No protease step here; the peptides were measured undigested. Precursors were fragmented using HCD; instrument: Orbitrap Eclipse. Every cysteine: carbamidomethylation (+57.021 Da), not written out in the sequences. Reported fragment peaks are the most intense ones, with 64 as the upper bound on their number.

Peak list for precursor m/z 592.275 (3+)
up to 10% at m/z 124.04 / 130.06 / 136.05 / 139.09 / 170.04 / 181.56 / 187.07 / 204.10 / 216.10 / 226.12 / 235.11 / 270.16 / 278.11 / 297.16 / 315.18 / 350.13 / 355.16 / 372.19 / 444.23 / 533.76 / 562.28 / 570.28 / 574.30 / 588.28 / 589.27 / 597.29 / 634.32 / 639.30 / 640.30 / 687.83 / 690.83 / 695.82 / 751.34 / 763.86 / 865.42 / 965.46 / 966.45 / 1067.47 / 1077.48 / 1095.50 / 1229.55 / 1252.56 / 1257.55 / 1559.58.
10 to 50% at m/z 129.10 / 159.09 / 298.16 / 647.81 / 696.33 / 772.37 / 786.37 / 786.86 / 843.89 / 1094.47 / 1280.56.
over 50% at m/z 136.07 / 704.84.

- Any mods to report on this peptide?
  Nope.

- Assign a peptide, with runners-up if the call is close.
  {"KWESGYNTRATNYNA": "99%"}

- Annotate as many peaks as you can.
  immonium Y = 136.07, immonium W = 159.09, y2-NH3+ = 187.07, y2+ = 204.10, internal-NT = 216.10, internal-YN = 278.11, b2-NH3+ = 298.16, b2+ = 315.18, y3-NH3+ = 350.13, b3+ = 444.23, b5-H2O+ = 570.28, b5+ = 588.28, b10++ = 597.29, b11-NH3++ = 639.30, b11++ = 647.81, b12-H2O++ = 695.82, b12-NH3++ = 696.33, b12++ = 704.84, b6+ = 751.34, b13++ = 786.37, b8+ = 966.45

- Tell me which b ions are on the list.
  b2, b3, b5, b6, b8, b10, b11, b12 and b13.

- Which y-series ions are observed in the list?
  y2.